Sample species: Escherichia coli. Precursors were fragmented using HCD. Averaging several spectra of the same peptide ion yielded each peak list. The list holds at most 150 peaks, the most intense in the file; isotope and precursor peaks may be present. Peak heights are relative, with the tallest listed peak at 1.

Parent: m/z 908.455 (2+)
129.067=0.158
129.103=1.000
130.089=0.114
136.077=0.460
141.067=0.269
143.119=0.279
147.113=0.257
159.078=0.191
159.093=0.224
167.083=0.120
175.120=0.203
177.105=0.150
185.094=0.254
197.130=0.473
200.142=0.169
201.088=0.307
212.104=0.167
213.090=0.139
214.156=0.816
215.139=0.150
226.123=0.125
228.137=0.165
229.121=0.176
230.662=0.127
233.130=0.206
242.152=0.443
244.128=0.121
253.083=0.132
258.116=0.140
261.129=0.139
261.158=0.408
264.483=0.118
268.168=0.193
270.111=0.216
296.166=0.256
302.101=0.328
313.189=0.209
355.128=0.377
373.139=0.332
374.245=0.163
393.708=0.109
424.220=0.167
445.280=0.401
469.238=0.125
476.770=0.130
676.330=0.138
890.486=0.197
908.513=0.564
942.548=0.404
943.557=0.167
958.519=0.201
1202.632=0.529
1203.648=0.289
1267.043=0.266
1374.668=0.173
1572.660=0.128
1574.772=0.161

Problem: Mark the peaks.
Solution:
129.10 y(1)-H2O
130.09 y(1)-NH3
147.11 y(1)
159.09 immonium W
214.16 a(2)
242.15 b(2)
244.13 y(2)-NH3
261.16 y(2)
296.17 b(3)-NH3
313.19 b(3)
355.13 int(AED(cam)-H2O)
373.14 int(AED(cam))
374.25 y(3)
424.22 b(4)-H2O
445.28 y(4)
958.52 y(8)
1202.63 y(10)
1203.65 y(10) iso1
1374.67 y(11)
1574.77 y(13)

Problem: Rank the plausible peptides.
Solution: QLAED(cam)PFNNWVALNK
Probability correct: 0.95
Next best: nothing close

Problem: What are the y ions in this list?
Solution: y1, y2, y3, y4, y8, y10, y11 and y13.

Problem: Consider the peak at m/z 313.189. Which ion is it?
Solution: Assignment for m/z 313.189: b(3), i.e. the first 3 residues (QLA), charge 1+.

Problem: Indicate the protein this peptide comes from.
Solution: Small ribosomal subunit protein bS1 (rpsA, P0AG67), residues 435 to 449.